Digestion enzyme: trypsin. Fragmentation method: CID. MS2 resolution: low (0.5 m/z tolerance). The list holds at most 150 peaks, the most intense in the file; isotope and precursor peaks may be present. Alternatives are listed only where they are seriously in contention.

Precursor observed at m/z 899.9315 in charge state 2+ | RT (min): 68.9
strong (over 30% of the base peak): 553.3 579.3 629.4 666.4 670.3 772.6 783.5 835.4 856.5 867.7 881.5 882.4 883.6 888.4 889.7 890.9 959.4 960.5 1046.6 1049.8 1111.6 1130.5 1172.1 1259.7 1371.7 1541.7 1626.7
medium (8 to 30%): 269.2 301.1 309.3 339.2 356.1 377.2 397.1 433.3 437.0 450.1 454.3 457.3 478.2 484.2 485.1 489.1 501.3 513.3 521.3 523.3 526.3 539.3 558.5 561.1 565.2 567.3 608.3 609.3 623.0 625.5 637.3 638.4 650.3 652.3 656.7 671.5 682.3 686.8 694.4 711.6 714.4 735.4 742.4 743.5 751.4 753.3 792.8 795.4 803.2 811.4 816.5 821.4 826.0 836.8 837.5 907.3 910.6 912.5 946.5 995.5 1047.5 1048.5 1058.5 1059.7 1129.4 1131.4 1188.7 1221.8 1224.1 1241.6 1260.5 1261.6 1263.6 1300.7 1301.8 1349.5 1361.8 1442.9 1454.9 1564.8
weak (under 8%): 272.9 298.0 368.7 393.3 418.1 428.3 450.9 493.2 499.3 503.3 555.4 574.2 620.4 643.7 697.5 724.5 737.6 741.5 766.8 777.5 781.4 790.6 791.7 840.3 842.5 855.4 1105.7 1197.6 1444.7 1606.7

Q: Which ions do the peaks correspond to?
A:
mz,ion
450.1,y4
579.3,y5
694.4,y6
751.4,y7
888.4,y8
959.4,y9
1058.5,y10
1129.4,y11
1371.7,y13
428.3,b5
670.3,b7
741.5,b8
840.3,b9
1105.7,b12
553.3,b12(2+)
433.3,y4-17
1241.6,y12-17
777.5,y15-18(2+)
339.2,b4-18
523.3,b6-18
652.3,b7-18
1606.7,b17-18
513.3,a6
890.9,parent-18(2+)
671.5,b7 iso1

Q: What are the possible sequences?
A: GVAEAIEAVAHGDESTSR
Confidence in the match: 99%
Also possible: none in contention

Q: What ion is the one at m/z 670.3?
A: Identity of m/z 670.3: b7 - the first 7 residues (GVAEAIE), charge 1+.